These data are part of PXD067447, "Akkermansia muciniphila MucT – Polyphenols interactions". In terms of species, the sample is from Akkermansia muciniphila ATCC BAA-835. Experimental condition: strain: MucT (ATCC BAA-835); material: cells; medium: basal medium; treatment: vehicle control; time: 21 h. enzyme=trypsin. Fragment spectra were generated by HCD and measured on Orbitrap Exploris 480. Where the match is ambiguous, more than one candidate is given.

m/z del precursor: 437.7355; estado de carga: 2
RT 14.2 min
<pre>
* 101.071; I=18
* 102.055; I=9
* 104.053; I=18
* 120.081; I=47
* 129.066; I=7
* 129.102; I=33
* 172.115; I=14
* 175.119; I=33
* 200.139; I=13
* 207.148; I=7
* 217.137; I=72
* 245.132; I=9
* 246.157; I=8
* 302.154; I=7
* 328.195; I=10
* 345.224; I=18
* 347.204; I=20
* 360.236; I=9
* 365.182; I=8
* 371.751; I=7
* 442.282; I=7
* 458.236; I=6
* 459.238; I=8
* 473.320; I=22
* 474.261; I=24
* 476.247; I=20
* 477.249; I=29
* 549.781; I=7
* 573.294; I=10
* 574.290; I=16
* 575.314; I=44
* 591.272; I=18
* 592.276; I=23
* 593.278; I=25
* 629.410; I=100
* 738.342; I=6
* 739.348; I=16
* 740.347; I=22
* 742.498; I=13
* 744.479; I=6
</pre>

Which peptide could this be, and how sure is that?
EGLTEAVR
Assignment confidence: 0.99
Alternatives: none in contention

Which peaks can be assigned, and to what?
y5 575.314
y1 175.119
y4 474.261
y3 345.224
y3-NH3 328.195
a1 102.055
Apparently also in the isolation window: AKQIQFDETAR, charge 3, m/z 436.23; its peaks: b2 200.139, y2 246.157, y3 347.204, y4 476.247, y5 591.272, y6 738.342